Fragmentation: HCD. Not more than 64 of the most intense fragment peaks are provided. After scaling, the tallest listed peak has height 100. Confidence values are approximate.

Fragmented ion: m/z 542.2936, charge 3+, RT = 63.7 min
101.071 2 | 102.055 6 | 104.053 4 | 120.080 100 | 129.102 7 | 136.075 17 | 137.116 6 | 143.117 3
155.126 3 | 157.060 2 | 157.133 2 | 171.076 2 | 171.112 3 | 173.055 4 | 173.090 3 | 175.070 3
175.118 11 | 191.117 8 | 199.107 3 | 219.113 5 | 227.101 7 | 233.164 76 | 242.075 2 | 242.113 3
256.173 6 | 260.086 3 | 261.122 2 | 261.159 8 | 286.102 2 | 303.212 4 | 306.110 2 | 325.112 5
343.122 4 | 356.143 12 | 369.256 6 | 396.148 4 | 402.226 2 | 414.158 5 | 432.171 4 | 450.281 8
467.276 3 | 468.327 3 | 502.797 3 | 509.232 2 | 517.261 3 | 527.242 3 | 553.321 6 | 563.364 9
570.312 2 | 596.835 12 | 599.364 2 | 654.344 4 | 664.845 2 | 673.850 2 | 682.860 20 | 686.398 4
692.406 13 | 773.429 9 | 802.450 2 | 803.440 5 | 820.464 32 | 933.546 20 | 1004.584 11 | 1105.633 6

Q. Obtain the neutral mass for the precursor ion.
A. 1623.859 Da = 3 × (m/z − 1.00728).

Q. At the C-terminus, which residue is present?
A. R, arginine.

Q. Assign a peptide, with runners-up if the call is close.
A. FIGN[Deamidated]STAIQELFKR
Est. probability: 99%

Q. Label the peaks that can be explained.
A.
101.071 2 imm(Q) | 102.055 6 imm(E) | 104.053 4 unassigned | 120.080 100 imm(F) | 129.102 7 unassigned | 136.075 17 unassigned | 137.116 6 unassigned | 143.117 3 internal-IG-CO
155.126 3 unassigned | 157.060 2 unassigned | 157.133 2 unassigned | 171.076 2 unassigned | 171.112 3 internal-IG | 173.055 4 internal-GN[Deamidated] | 173.090 3 internal-TA | 175.070 3 unassigned
175.118 11 y1 | 191.117 8 unassigned | 199.107 3 unassigned | 219.113 5 unassigned | 227.101 7 unassigned | 233.164 76 a2 | 242.075 2 internal-GN[Deamidated]S-H2O | 242.113 3 unassigned
256.173 6 unassigned | 260.086 3 internal-GN[Deamidated]S | 261.122 2 unassigned | 261.159 8 b2 | 286.102 2 unassigned | 303.212 4 y2 | 306.110 2 unassigned | 325.112 5 unassigned
343.122 4 unassigned | 356.143 12 unassigned | 369.256 6 unassigned | 396.148 4 unassigned | 402.226 2 y6-NH3++ | 414.158 5 unassigned | 432.171 4 unassigned | 450.281 8 y3
467.276 3 y7++ | 468.327 3 unassigned | 502.797 3 y8++ | 509.232 2 unassigned | 517.261 3 unassigned | 527.242 3 unassigned | 553.321 6 y9++ | 563.364 9 y4
570.312 2 unassigned | 596.835 12 y10++ | 599.364 2 unassigned | 654.344 4 y11++ | 664.845 2 unassigned | 673.850 2 y12-H2O++ | 682.860 20 y12++ | 686.398 4 unassigned
692.406 13 y5 | 773.429 9 unassigned | 802.450 2 y6-H2O | 803.440 5 y6-NH3 | 820.464 32 y6 | 933.546 20 y7 | 1004.584 11 y8 | 1105.633 6 y9

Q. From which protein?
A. Tubulin beta-3 chain (TUBB3, Q13509), residues 367 to 380 (other genes whose proteins hold it: 6).

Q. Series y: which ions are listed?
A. y1, y2, y3, y4, y5, y6, y7, y8, y9, y10, y11 and y12.